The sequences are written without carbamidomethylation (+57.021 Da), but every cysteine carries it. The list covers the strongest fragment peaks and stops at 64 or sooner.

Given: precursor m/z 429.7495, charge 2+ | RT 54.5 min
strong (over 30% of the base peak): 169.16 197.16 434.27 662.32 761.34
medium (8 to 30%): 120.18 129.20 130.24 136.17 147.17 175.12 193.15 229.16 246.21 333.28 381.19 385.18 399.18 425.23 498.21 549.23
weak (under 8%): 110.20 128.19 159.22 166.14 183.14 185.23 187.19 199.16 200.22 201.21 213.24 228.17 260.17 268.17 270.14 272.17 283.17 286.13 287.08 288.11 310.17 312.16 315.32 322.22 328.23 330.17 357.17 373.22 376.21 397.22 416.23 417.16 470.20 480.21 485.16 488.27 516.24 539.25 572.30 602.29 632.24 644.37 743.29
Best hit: PVLDTSVK - 99%
Elemental formula: C38H67N9O13; Precursor mass error: -1.6 ppm; Explained intensity: 60%; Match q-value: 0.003; Measured neutral mass: 857.484 Da; Cleavage: one end was not made by the enzyme; Order not fixed by the main ion series: none
Interpreted peaks: {"129.20": "y1-H2O", "147.17": "y1", "169.16": "a2", "197.16": "b2", "228.17": "y2-H2O", "229.16": "y2-NH3", "246.21": "y2", "310.17": "b3", "333.28": "y3", "381.19": "y7++", "397.22": "a4", "416.23": "y4-H2O", "425.23": "b4", "434.27": "y4", "549.23": "y5", "644.37": "y6-H2O", "662.32": "y6", "761.34": "y7"}

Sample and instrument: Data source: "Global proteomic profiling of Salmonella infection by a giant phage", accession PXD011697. The sample comes from Salmonella phage SPN3US. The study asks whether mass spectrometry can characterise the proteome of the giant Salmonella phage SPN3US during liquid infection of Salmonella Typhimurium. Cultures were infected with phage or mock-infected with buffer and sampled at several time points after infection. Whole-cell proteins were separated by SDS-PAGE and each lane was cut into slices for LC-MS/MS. Experimental condition: material: cells; medium: M9CA medium with glucose. Proteolysis was carried out with trypsin. Acquisition was done on Orbitrap Fusion Lumos. Expect fragment mass errors of up to 0.5 m/z.